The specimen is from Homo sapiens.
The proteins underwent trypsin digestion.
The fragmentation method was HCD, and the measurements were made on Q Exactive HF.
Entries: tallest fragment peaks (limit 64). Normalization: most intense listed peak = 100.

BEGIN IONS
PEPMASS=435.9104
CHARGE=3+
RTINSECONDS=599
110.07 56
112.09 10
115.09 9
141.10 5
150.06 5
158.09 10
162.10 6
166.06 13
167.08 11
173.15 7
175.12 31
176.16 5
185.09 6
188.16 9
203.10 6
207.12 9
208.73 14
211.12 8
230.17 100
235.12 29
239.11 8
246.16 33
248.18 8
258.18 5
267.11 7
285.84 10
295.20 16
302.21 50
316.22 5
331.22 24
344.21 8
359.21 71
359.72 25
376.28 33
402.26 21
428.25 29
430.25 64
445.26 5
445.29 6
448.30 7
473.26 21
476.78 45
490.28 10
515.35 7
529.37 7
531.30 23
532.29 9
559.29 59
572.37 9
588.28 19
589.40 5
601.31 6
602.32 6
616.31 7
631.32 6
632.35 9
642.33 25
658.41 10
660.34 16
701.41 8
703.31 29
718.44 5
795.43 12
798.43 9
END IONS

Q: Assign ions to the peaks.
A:
mz,ion
376.28,y1 +K[TMT6plex]
302.21,y3 2+ +AR
718.44,y4 +D
359.72,y4 2+
344.21,b1 +[TMT6plex]-N
473.26,b2 +E
588.28,b3 +D
703.31,b4 +D
515.35,y2-NH3
258.18,y2-NH3 2+
701.41,y4-NH3
316.22,a1
445.26,a2
112.09,imm. R-NH3
230.17,tag ion

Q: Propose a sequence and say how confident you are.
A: [TMT6plex]-NEDDARK[TMT6plex]
Conf.: 0.95
Not ruled out: none found